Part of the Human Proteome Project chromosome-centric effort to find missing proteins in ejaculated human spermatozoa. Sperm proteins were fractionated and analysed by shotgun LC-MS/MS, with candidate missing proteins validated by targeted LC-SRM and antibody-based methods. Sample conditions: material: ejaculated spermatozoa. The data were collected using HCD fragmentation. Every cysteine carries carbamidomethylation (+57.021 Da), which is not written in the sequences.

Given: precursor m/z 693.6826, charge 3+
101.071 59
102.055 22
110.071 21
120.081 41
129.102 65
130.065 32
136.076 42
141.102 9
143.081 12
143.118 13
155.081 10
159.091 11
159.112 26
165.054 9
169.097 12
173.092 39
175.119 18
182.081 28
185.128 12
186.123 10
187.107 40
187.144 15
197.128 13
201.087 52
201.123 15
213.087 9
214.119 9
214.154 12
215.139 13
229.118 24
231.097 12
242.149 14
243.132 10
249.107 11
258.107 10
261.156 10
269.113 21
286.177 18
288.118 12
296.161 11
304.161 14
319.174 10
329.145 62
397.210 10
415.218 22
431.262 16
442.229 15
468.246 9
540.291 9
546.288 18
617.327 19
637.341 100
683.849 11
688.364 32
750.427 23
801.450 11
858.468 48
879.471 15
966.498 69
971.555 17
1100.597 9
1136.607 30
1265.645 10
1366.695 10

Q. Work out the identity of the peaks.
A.
175.119	y1
304.161	y2
540.291	y4
637.341	y5
319.174	y5^2+
750.427	y6
879.471	y7
966.498	y8
1136.607	y10
1265.645	y11
1366.695	y12
683.849	y12^2+
201.087	b2
329.145	b3
442.229	b4
173.092	a2
288.118	TEG internal
101.071	Q immonium
102.055	E immonium
110.071	H immonium

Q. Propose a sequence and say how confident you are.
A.
1. AEQLAAETEGISELPHVER (99%)

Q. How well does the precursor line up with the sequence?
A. The calculated value is m/z 693.6833, and the resulting error is -1.0 ppm.

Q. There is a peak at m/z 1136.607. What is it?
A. m/z 1136.607, ion y10, the last 10 residues (GISELPHVER), charge 1+.